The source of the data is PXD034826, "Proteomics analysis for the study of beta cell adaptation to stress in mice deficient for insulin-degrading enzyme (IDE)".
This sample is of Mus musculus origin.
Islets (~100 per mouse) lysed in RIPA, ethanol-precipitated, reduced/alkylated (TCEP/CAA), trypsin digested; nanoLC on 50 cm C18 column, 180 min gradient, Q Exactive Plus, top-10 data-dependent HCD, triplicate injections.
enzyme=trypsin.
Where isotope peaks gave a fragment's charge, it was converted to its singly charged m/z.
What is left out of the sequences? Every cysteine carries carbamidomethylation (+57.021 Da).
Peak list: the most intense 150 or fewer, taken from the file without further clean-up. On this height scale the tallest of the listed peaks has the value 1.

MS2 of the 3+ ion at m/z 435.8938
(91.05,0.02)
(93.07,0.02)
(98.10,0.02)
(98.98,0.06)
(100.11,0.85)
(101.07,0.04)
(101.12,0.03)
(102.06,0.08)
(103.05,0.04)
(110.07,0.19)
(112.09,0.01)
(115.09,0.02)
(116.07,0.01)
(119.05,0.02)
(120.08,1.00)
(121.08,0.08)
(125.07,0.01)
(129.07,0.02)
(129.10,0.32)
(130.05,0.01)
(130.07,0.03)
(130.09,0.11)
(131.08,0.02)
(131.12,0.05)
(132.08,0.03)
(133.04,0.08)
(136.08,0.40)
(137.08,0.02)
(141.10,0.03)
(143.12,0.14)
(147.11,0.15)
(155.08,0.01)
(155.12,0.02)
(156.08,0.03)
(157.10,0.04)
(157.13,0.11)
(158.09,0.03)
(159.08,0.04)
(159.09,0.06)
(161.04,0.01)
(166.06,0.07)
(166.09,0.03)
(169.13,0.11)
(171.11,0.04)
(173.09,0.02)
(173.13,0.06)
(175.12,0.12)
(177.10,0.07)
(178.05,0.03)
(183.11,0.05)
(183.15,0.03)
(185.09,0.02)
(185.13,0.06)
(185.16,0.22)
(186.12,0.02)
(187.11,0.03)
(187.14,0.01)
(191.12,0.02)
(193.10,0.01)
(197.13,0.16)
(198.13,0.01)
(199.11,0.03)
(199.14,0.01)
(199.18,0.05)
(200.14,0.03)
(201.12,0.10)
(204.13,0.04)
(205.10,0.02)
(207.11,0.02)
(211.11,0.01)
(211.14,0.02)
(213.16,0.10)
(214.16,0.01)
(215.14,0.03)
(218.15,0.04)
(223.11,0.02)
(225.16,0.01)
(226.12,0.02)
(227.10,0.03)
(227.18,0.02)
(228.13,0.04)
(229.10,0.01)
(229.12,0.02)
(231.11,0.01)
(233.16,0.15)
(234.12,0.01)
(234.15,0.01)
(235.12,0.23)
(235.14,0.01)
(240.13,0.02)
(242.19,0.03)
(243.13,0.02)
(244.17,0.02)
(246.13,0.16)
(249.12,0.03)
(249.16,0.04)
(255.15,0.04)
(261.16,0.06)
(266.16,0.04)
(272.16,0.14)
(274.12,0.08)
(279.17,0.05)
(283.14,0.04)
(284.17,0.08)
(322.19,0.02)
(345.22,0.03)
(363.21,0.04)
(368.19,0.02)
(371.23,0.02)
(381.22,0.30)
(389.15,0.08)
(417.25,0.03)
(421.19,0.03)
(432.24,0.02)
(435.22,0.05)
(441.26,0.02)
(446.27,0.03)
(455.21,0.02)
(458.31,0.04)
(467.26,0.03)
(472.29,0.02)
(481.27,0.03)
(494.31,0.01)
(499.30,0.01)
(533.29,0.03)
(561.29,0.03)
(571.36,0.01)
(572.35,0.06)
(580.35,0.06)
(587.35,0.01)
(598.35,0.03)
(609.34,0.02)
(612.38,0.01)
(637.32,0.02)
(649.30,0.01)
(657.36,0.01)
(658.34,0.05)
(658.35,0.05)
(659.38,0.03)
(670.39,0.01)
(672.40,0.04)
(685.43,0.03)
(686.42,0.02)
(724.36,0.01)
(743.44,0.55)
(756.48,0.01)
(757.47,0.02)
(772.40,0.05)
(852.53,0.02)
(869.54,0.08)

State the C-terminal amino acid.
Lysine, symbol K.

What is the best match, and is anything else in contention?
FLCLDYIPHK, firm

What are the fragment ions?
{"147.11": "y1", "284.17": "y2", "381.22": "y3", "191.12": "y3++", "494.31": "y4", "772.40": "y6", "261.16": "b2", "421.19": "b3", "649.30": "b5", "129.10": "y1-H2O", "130.09": "y1-NH3", "266.16": "y2-H2O", "363.21": "y3-H2O", "233.16": "a2", "389.15": "int(CLD)", "110.07": "Imm-H", "120.08": "Imm-F", "133.04": "Imm-C(cam)", "136.08": "Imm-Y", "121.08": "Imm-F M+1", "137.08": "Imm-Y M+1"}